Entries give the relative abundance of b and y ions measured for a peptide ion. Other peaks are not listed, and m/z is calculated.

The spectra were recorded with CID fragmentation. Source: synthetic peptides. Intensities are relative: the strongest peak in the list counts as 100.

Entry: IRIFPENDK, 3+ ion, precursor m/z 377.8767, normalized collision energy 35
<147.113, 2.3> y1
<188.595, 0.4> y3 2+
<192.142, 0.2> b3 2+
<253.116, 2.0> y4 2+
<262.140, 1.7> y2
<265.676, 24.8> b4 2+
<270.192, 4.0> b2
<301.643, 100.0> y5 2+
<314.202, 16.9> b5 2+
<378.724, 0.1> b6 2+
<383.277, 9.5> b3
<431.719, 1.1> y7 2+
<435.745, 1.7> b7 2+
<493.259, 7.3> b8 2+
<505.225, 15.7> y4
<530.345, 52.9> b4
<602.278, 62.8> y5
<627.398, 0.4> b5
<749.346, 0.1> y6
<756.440, 0.3> b6
<870.483, 0.1> b7

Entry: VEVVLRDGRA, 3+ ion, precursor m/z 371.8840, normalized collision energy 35
<123.582, 0.1> y2 2+
<152.092, 0.1> y3 2+
<209.606, 0.1> y4 2+
<229.118, 46.1> b2
<246.156, 0.1> y2
<287.656, 1.9> y5 2+
<303.178, 5.6> y3
<328.187, 3.8> b3
<348.724, 2.9> b6 2+
<418.204, 1.7> y4
<427.255, 0.5> b4
<434.748, 0.5> b8 2+
<443.267, 51.0> y8 2+
<507.788, 100.0> y9 2+
<512.799, 0.9> b9 2+
<540.339, 0.2> b5
<574.306, 0.1> y5
<687.390, 0.1> y6
<696.440, 0.1> b6
<811.467, 0.1> b7

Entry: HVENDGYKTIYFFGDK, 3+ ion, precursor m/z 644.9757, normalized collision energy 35
<237.135, 17.9> b2
<262.140, 2.3> y2
<298.127, 1.1> b5 2+
<307.153, 0.6> y5 2+
<319.161, 6.3> y3
<366.177, 2.1> b3
<408.170, 0.5> b7 2+
<445.226, 1.8> y7 2+
<466.230, 11.3> y4
<472.217, 1.1> b8 2+
<480.220, 4.0> b4
<495.750, 1.3> y8 2+
<522.741, 20.3> b9 2+
<559.798, 17.2> y9 2+
<579.283, 10.8> b10 2+
<595.247, 62.0> b5
<613.298, 22.6> y5
<652.269, 11.0> b6
<660.815, 12.1> b11 2+
<669.840, 91.1> y11 2+
<727.354, 3.4> y12 2+
<734.349, 5.3> b12 2+
<776.361, 66.1> y6
<784.375, 9.0> y13 2+
<807.883, 1.8> b13 2+
<815.332, 59.2> b7
<836.394, 2.7> b14 2+
<848.896, 100.0> y14 2+
<889.445, 43.6> y7
<893.907, 25.5> b15 2+
<898.430, 67.7> y15 2+
<943.427, 26.0> b8
<990.493, 68.9> y8
<1044.474, 0.9> b9
<1118.588, 5.3> y9
<1157.559, 1.7> b10
<1281.651, 0.8> y10
<1320.622, 0.8> b11
<1338.673, 1.0> y11
<1453.700, 0.1> y12

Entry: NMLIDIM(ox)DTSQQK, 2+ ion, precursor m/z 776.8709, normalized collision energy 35
<246.091, 11.1> b2
<275.171, 7.0> y2
<359.175, 66.7> b3
<403.230, 8.8> y3
<427.190, 5.7> y7 2+
<472.259, 23.6> b4
<490.262, 24.2> y4
<541.245, 9.2> y9 2+
<587.286, 15.4> b5
<591.310, 25.1> y5
<597.787, 9.4> y10 2+
<654.329, 32.5> y11 2+
<700.370, 11.2> b6
<706.337, 20.0> y6
<847.405, 10.3> b7
<853.372, 29.3> y7
<962.432, 6.4> b8
<966.456, 24.4> y8
<1063.480, 23.4> b9
<1081.483, 100.0> y9
<1150.512, 17.2> b10
<1194.567, 66.7> y10
<1278.570, 20.6> b11
<1307.651, 15.6> y11
<1406.629, 18.0> b12
<1438.692, 0.8> y12

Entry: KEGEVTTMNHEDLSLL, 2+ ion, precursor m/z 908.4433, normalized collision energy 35
<258.145, 0.3> b2
<315.166, 0.4> b3
<332.218, 0.6> y3
<444.209, 1.7> b4
<445.302, 2.3> y4
<536.261, 1.6> y9 2+
<543.277, 6.3> b5
<560.329, 0.4> y5
<564.261, 2.0> b10 2+
<586.784, 0.3> y10 2+
<628.782, 5.0> b11 2+
<637.308, 0.9> y11 2+
<644.325, 7.2> b6
<686.296, 29.2> b12 2+
<689.372, 1.4> y6
<742.838, 38.7> b13 2+
<745.373, 4.3> b7
<786.354, 48.3> b14 2+
<826.430, 12.4> y7
<842.896, 100.0> b15 2+
<844.396, 13.4> y15 2+
<876.413, 10.7> b8
<940.473, 7.4> y8
<990.456, 5.9> b9
<1071.514, 4.1> y9
<1127.515, 6.1> b10
<1172.562, 5.6> y10
<1256.558, 7.8> b11
<1273.609, 8.6> y11
<1371.584, 6.9> b12
<1372.678, 6.5> y12
<1484.669, 2.7> b13
<1501.720, 0.3> y13
<1558.742, 2.9> y14
<1571.701, 0.7> b14
<1684.785, 0.1> b15
<1687.784, 1.8> y15

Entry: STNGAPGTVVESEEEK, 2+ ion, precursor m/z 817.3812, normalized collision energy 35
<276.155, 0.4> y2
<303.130, 0.2> b3
<360.151, 1.3> b4
<405.198, 0.4> y3
<431.188, 8.1> b5
<528.241, 0.2> b6
<534.241, 0.8> y4
<585.263, 0.2> b7
<602.291, 5.6> y11 2+
<621.273, 4.1> y5
<637.809, 1.2> y12 2+
<666.320, 0.4> y13 2+
<686.310, 1.0> b8
<723.341, 3.3> y14 2+
<750.315, 4.9> y6
<773.865, 0.2> y15 2+
<785.379, 1.9> b9
<849.384, 7.0> y7
<884.447, 1.8> b10
<948.452, 3.4> y8
<1013.490, 1.9> b11
<1049.500, 0.9> y9
<1100.522, 0.4> b12
<1106.521, 1.4> y10
<1203.574, 100.0> y11
<1229.564, 0.5> b13
<1274.611, 2.0> y12
<1331.633, 2.9> y13
<1358.607, 0.7> b14
<1445.675, 0.3> y14
<1487.650, 1.0> b15

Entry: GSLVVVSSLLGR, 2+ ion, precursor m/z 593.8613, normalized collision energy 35
<175.119, 3.3> y1
<232.140, 61.7> y2
<258.145, 9.2> b3
<316.690, 0.1> y6 2+
<345.224, 55.7> y3
<357.213, 30.2> b4
<366.224, 0.3> y7 2+
<456.282, 43.9> b5
<458.309, 54.4> y4
<465.293, 1.5> y9 2+
<521.835, 6.9> y10 2+
<545.341, 58.9> y5
<555.350, 54.8> b6
<565.351, 54.3> y11 2+
<632.373, 71.0> y6
<642.382, 41.8> b7
<729.414, 17.1> b8
<731.441, 77.9> y7
<830.509, 72.3> y8
<842.498, 30.1> b9
<929.578, 12.8> y9
<955.582, 100.0> b10
<1012.604, 16.6> b11
<1042.662, 0.7> y10

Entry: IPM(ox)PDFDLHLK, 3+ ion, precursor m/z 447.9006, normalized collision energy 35
<147.113, 2.1> y1
<199.132, 2.7> y3 2+
<211.144, 7.0> b2
<255.674, 30.5> y4 2+
<260.197, 6.2> y2
<313.187, 3.0> y5 2+
<358.180, 2.5> b3
<386.721, 58.2> y6 2+
<397.256, 10.7> y3
<455.232, 0.4> b4
<492.761, 18.7> y8 2+
<510.340, 15.7> y4
<541.752, 13.6> b9 2+
<566.279, 29.9> y9 2+
<570.259, 29.5> b5
<598.294, 6.0> b10 2+
<614.805, 100.0> y10 2+
<625.367, 10.5> y5
<717.328, 4.4> b6
<772.435, 4.1> y6
<832.355, 16.0> b7
<887.462, 1.0> y7
<945.439, 1.6> b8
<984.515, 14.9> y8
<1082.498, 0.4> b9
<1131.550, 0.1> y9

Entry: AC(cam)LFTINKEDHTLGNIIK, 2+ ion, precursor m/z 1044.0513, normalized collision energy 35
<345.159, 7.6> b3
<373.281, 2.8> y3
<487.324, 7.7> y4
<492.228, 2.8> b4
<505.785, 2.1> y9 2+
<544.345, 22.0> y5
<570.306, 0.9> y10 2+
<593.275, 5.0> b5
<596.787, 1.4> b10 2+
<634.354, 2.5> y11 2+
<657.429, 22.7> y6
<691.375, 1.9> y12 2+
<706.359, 10.6> b6
<715.840, 10.5> b12 2+
<747.917, 6.5> y13 2+
<758.477, 23.2> y7
<772.382, 10.7> b13 2+
<798.441, 23.0> y14 2+
<800.893, 7.9> b14 2+
<820.402, 5.9> b7
<857.914, 52.6> b15 2+
<871.975, 19.5> y15 2+
<895.536, 100.0> y8
<914.457, 61.4> b16 2+
<928.517, 34.2> y16 2+
<948.497, 16.0> b8
<970.999, 67.5> b17 2+
<1008.533, 17.6> y17 2+
<1010.563, 42.7> y9
<1077.540, 18.4> b9
<1139.605, 44.4> y10
<1192.567, 98.5> b10
<1267.700, 31.1> y11
<1329.626, 34.7> b11
<1381.743, 80.4> y12
<1430.673, 21.9> b12
<1494.828, 30.1> y13
<1543.757, 36.9> b13
<1595.875, 24.1> y14
<1600.779, 11.3> b14
<1714.822, 9.1> b15
<1742.944, 10.9> y15
<1827.906, 4.9> b16
<1856.028, 3.0> y16
<1940.990, 1.8> b17